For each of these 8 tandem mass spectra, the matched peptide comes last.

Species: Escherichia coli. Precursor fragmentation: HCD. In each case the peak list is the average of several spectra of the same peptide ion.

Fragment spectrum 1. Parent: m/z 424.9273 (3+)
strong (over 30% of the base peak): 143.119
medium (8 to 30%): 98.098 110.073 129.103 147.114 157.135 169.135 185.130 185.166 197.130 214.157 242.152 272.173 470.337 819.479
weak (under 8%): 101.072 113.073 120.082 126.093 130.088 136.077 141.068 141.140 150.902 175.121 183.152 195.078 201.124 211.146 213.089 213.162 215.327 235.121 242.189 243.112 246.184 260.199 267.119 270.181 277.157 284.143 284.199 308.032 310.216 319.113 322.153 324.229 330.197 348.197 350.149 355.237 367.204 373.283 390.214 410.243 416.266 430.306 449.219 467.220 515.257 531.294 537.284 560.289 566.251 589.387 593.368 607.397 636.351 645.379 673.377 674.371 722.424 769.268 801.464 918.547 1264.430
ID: [+57.0215]-LAIVPDHPLLK (99%)
Formula: C60H101N15O15; Species: Escherichia coli
Explained peaks: 147.11 [y1], 260.20 [y2], 373.28 [y3], 470.34 [y4], 607.40 [y5], 722.42 [y6], 819.48 [y7], 410.24 [y7^2+], 918.55 [y8], 242.15 [b2], 355.24 [b3], 129.10 [y1-18], 130.09 [y1-17], 242.19 [y2-18], 801.46 [y7-18], 143.12 [a1], 214.16 [a2], 157.14 [int. AI-28], 169.14 [int. VP-28], 183.15 [int. PL-28], 185.13 [int. AI], 185.17 [int. IV-28], 197.13 [int. VP], 211.15 [int. PL], 213.09 [int. PD], 213.16 [int. IV], 235.12 [int. HP], 284.20 [int. AIV], 310.22 [int. IVP], 324.23 [int. PLL], 350.15 [int. PDH], 449.22 [int. VPDH], 560.29 [int. PDHPL], 673.38 [int. PDHPLL], 110.07 [Imm-H], 674.37 [int. PDHPLL isotope]

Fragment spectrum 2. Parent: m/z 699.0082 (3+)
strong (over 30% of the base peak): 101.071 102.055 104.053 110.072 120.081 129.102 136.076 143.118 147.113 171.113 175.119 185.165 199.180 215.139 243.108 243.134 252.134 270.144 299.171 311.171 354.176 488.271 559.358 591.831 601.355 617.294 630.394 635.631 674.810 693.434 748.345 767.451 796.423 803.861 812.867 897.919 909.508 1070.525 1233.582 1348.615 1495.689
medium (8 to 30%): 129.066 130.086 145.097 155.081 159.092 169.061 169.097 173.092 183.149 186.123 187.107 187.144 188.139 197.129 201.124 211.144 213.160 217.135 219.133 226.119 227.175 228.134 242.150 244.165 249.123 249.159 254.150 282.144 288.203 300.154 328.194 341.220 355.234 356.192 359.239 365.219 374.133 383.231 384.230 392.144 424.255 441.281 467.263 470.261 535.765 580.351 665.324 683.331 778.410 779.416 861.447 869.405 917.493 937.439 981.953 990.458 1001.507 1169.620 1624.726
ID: IGQGIEFDYCCVHASLALR (99%)
Formula: C92H143N25O27S2; Species: Escherichia coli
Explained peaks: 175.12 [y1], 288.20 [y2], 359.24 [y3], 559.36 [y5], 630.39 [y6], 767.45 [y7], 384.23 [y7^2+], 171.11 [b2], 299.17 [b3], 356.19 [b4], 282.14 [b3-17], 143.12 [a2], 328.19 [a4], 243.11 [int. GQG], 300.15 [int. GIE], 374.13 [int. EFD-18], 392.14 [int. EFD], 101.07 [Imm-Q], 102.06 [Imm-E], 110.07 [Imm-H], 120.08 [Imm-F], 136.08 [Imm-Y]

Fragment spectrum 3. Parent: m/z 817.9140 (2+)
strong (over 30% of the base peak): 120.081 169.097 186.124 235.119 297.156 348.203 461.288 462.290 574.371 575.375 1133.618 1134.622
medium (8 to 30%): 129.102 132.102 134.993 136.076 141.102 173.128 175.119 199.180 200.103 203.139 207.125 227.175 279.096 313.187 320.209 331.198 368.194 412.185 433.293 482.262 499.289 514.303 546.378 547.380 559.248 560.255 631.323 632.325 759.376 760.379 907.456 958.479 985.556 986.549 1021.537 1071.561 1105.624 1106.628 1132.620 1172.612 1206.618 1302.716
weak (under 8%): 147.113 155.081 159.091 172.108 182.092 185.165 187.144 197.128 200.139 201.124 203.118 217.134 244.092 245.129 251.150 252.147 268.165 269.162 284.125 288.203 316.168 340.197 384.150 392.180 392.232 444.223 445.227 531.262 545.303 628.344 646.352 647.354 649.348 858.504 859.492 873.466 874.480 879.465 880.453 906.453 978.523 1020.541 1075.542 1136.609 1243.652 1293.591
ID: YDLATLCQVNPELR (90%)
Formula: C71H115N19O23S; Species: Escherichia coli
Explained peaks: 175.12 [y1], 288.20 [y2], 514.30 [y4], 628.34 [y5], 958.48 [y8], 1071.56 [y9], 1172.61 [y10], 1243.65 [y11], 279.10 [b2], 392.18 [b3], 136.08 [Imm-Y]

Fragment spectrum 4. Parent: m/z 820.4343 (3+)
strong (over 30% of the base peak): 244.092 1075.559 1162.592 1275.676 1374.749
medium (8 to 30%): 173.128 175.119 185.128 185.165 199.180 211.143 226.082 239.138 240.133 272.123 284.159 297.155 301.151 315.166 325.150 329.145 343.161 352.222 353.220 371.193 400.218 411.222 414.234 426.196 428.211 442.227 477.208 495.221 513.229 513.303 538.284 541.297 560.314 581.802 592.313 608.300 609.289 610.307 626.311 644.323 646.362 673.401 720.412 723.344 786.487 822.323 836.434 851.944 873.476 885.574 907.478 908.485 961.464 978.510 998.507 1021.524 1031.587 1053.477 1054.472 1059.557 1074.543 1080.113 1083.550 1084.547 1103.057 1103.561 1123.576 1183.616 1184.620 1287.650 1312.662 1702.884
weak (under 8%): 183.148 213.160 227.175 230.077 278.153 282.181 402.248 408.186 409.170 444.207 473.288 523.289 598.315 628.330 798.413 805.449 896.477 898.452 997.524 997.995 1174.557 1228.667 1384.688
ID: ENVTSIIGNGVVLSPAALMKEMK[+58.0055] (90%)
Formula: C106H183N27O35S2; Species: Escherichia coli
Explained peaks: 297.16 [y4^2+], 1702.88 [y16], 851.94 [y16^2+], 244.09 [b2], 343.16 [b3], 444.21 [b4], 644.32 [b6], 226.08 [b2-18], 325.15 [b3-18], 426.20 [b4-18], 513.23 [b5-18], 626.31 [b6-18], 315.17 [a3], 240.13 [int. PAA], 353.22 [int. PAAL]

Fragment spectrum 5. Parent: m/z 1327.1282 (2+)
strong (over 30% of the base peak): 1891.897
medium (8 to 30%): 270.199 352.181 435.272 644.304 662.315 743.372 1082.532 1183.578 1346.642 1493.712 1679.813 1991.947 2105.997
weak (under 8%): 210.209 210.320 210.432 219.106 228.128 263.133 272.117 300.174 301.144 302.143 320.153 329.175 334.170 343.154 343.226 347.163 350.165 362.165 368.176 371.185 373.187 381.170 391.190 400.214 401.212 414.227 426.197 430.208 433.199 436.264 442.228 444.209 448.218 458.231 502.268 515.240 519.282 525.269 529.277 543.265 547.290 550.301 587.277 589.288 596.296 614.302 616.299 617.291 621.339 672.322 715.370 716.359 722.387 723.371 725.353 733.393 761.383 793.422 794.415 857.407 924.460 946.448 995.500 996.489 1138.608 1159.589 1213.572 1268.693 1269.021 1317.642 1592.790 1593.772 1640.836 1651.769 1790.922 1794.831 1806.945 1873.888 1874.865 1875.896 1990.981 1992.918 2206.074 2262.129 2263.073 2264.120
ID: FATAGVDVPDSVF[+0.9840]YTSAMATADFLR (99%)
Formula: C120H177N27O39S; Species: Escherichia coli
Explained peaks: 435.27 [y3], 550.30 [y4], 621.34 [y5], 722.39 [y6], 793.42 [y7], 924.46 [y8], 995.50 [y9], 1082.53 [y10], 1183.58 [y11], 1346.64 [y12], 1593.77 [y14], 1991.95 [y18], 996.49 [y18^2+], 2206.07 [y20], 2263.07 [y21], 320.15 [b3], 391.19 [b4], 448.22 [b5], 547.29 [b6], 662.32 [b7], 761.38 [b8], 1159.59 [b12], 1874.87 [y17-18], 302.14 [b3-18], 373.19 [b4-18], 430.21 [b5-18], 529.28 [b6-18], 644.30 [b7-18], 743.37 [b8-18], 733.39 [a8], 794.42 [y7 isotope], 1875.90 [y17-18 isotope], 1992.92 [y18 isotope]

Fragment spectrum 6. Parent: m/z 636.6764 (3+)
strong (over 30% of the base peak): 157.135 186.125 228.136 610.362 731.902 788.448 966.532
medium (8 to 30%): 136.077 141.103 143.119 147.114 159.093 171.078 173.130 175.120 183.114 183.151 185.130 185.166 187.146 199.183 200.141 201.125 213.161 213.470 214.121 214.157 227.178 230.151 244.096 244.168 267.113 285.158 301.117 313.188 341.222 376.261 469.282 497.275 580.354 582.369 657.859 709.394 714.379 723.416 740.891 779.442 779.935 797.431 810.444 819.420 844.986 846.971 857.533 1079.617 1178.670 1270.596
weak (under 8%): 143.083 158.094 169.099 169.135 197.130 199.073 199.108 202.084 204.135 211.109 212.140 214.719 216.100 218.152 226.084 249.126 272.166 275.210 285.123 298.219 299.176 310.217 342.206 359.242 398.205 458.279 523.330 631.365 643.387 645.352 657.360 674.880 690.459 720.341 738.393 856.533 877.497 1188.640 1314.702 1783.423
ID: [+100.0160]-ALLNSMVIGVTEGFTKK (99%)
Formula: C85H142N20O27S; Species: Escherichia coli
Explained peaks: 147.11 [y1], 275.21 [y2], 376.26 [y3], 523.33 [y4], 580.35 [y5], 709.39 [y6], 810.44 [y7], 966.53 [y9], 1079.62 [y10]

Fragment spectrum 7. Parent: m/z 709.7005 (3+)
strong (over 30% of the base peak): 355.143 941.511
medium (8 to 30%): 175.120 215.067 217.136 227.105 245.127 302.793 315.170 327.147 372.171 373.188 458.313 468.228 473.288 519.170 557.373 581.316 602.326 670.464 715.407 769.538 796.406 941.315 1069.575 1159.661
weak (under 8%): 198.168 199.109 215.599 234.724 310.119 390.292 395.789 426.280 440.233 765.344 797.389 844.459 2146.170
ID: [+57.0215]-QWIIDTPFQPELENAIR (99%)
Formula: C97H147N25O29; Species: Escherichia coli
Explained peaks: 175.12 [y1], 473.29 [y4], 602.33 [y5], 715.41 [y6], 844.46 [y7], 941.51 [y8], 1069.58 [y9], 372.17 [b2], 355.14 [b2-17], 468.23 [b3-17], 581.32 [b4-17], 796.41 [b6-18], 797.39 [b6-17], 199.11 [int. TP], 217.14 [int. PF-28], 227.11 [int. PE], 245.13 [int. PF], 373.19 [int. PFQ]

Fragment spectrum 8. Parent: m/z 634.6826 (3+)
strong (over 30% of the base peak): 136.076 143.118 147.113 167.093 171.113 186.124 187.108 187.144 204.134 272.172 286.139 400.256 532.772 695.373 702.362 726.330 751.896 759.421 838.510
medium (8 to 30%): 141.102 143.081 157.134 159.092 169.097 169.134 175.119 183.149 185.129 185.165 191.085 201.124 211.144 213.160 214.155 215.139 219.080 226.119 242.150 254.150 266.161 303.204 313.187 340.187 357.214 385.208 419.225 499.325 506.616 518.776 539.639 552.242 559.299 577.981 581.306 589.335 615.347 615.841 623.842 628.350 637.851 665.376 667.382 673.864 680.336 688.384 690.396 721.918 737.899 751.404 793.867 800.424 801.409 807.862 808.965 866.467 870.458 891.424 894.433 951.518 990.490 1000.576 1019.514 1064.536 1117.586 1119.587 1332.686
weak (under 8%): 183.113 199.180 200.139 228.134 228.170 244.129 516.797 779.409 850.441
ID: GLDVKDLEH[+57.0215]PIEVPVGK (98%)
Formula: C85H140N22O27; Species: Escherichia coli
Explained peaks: 147.11 [y1], 204.13 [y2], 303.20 [y3], 400.26 [y4], 499.33 [y5], 838.51 [y8], 516.80 [y9^2+], 695.37 [y12^2+], 759.42 [y13^2+], 539.64 [y14^3+], 866.47 [y15^2+], 577.98 [y15^3+], 171.11 [b2], 286.14 [b3], 385.21 [b4], 870.46 [b8], 1064.54 [b9], 532.77 [b9^2+], 702.36 [b12^2+], 751.90 [b13^2+], 800.42 [b14^2+], 186.12 [y2-18], 187.11 [y2-17], 143.12 [a2], 357.21 [a4], 951.52 [parent^2+], 183.15 [int. PI-28], 211.14 [int. PI], 228.17 [int. VK], 244.13 [int. KD], 254.15 [int. PVG], 340.19 [int. PIE], 552.24 [int. DLEH[+57.0215]]